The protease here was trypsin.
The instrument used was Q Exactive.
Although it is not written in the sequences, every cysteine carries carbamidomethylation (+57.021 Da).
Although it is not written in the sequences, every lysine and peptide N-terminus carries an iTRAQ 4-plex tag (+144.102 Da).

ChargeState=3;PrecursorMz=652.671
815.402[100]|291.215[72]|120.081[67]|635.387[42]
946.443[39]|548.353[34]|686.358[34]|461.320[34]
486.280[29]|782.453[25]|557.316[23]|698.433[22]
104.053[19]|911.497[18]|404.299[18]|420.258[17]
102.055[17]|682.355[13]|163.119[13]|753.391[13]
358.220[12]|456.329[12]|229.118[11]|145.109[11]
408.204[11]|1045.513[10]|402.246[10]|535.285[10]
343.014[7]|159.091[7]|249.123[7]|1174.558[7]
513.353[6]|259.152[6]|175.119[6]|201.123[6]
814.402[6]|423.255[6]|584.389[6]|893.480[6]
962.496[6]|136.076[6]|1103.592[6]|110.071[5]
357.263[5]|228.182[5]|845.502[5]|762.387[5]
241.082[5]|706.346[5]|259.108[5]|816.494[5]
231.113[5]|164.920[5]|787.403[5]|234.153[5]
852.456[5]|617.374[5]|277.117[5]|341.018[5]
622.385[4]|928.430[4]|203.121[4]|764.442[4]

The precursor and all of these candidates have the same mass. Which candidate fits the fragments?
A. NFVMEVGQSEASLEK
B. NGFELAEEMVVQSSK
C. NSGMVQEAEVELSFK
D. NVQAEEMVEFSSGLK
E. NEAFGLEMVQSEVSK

Option D: NVQAEEMVEFSSGLK.

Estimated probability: 99%
Fragment matches:
m/z 815.40: b6
m/z 291.22: y1
m/z 120.08: imm. F
m/z 635.39: y5
m/z 946.44: b7
m/z 548.35: y4
m/z 686.36: b5
m/z 461.32: y3
m/z 486.28: b3
m/z 782.45: y6
m/z 557.32: b4
m/z 104.05: imm. M
m/z 911.50: y7
m/z 404.30: y2
m/z 102.06: imm. E
m/z 358.22: b2
m/z 229.12: int(VE)
m/z 145.11: intact tag
m/z 1045.51: b8
m/z 249.12: int(EF-CO)
m/z 1174.56: b9
m/z 259.15: b1
m/z 201.12: int(VE-CO)
m/z 893.48: y7-H2O
m/z 259.11: int(EF-H2O)
m/z 787.40: a6
m/z 617.37: y5-H2O
m/z 277.12: int(EF)
m/z 928.43: b7-H2O
m/z 764.44: y6-H2O